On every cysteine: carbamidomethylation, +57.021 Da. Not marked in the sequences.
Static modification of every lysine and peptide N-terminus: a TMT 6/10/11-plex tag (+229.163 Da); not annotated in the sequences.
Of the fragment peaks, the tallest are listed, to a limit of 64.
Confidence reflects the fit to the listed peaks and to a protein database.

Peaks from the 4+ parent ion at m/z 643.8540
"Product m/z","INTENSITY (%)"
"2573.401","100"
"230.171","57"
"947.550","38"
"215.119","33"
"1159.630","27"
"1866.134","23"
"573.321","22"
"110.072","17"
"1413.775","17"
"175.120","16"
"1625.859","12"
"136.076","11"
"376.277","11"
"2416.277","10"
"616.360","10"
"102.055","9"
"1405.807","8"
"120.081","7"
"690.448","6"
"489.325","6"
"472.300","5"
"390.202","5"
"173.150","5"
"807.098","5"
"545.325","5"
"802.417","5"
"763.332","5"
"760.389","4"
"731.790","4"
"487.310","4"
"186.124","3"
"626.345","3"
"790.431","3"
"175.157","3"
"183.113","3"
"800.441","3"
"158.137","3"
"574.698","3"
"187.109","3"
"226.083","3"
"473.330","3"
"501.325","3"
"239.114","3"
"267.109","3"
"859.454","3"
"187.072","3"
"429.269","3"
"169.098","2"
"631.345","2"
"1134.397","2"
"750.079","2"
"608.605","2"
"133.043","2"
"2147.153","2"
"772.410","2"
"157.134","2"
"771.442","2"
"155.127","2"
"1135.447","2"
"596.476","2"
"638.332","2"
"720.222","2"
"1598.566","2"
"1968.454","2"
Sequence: CIAGEVAIVRDPDAGEGTKR
Estimated probability: 90%
Modified residues: only the fixed ones
Calculated monoisotopic mass: 2571.3845 Da
Bonds covered: 8 of 19
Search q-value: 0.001
Taxon: Homo sapiens
Measured neutral mass: 2571.387 Da
Residues whose order the peaks leave open: I2-G4, A7-D11, P12-D13, A14-E16, G17-K19
Annotation: cleaved tag 230.171; y7 947.550; y9 1159.630; b11 1413.775; y1 175.120; b13 1625.859; imm. E 102.055; y4 690.448; b1 390.202; b5 760.389; b6 859.454; b4 631.345; imm. C(cam) 133.043

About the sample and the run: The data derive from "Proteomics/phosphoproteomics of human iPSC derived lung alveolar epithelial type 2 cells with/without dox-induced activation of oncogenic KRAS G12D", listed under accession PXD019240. The sample derives from Homo sapiens. The sample: strain: iPSC line with NKX2-1 GFP and SFTPC tdTomato reporters; material: iPSC-derived alveolar epithelial type 2 cells; genotype: doxycycline-inducible KRAS G12D in AAVS1; extract: whole proteome; tmt mix: doxycycline vs vehicle. Digested with trypsin. The instrument in this experiment was Q Exactive HF-X. Where isotope peaks gave a fragment's charge, it was converted to its singly charged m/z.